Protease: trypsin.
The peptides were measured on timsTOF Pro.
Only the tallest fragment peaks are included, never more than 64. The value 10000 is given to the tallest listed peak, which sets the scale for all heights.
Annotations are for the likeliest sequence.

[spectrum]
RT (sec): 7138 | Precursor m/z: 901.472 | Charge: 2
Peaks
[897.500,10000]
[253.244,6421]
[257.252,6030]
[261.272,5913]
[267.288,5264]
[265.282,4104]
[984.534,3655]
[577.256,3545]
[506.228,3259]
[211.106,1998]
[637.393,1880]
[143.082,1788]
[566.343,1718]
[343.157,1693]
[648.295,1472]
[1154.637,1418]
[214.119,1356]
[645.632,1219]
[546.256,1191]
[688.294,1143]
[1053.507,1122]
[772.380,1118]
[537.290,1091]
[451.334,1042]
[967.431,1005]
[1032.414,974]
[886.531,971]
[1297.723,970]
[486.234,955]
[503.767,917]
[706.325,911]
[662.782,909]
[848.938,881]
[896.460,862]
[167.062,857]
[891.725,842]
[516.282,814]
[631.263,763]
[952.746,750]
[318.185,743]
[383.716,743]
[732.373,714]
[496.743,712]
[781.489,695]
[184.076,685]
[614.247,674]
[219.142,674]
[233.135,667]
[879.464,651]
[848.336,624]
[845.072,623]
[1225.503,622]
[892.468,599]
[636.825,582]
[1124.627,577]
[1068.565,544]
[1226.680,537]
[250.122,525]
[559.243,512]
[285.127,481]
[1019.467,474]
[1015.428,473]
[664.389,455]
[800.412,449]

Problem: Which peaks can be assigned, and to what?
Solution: b2-H2O (211.106), b3 (343.157), b4 (506.228), b5-H2O (559.243), y2 (566.343), b5 (577.256), b6-NH3 (631.263), y3 (637.393), b6 (648.295), b7-NH3 (688.294), precursor-H2O++ (892.468), y5 (897.500), y6 (984.534), y8 (1154.637)

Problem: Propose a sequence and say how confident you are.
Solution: (+42.01)-SVNYAAGLSPYADK(+304.21)
Confidence in the match: very strong, 99%
Alternatives: none in contention

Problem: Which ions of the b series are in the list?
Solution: b3, b4, b5 and b6.

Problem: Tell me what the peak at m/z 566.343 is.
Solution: The identity of the m/z 566.343 peak is y2: the last 2 residues (DK), charge 1+.

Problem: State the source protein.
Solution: NAD-dependent protein deacylase sirtuin-6 (Sirt6, A0A9J7G2W2), residues 2 to 15.

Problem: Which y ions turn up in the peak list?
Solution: y2, y3, y5, y6 and y8.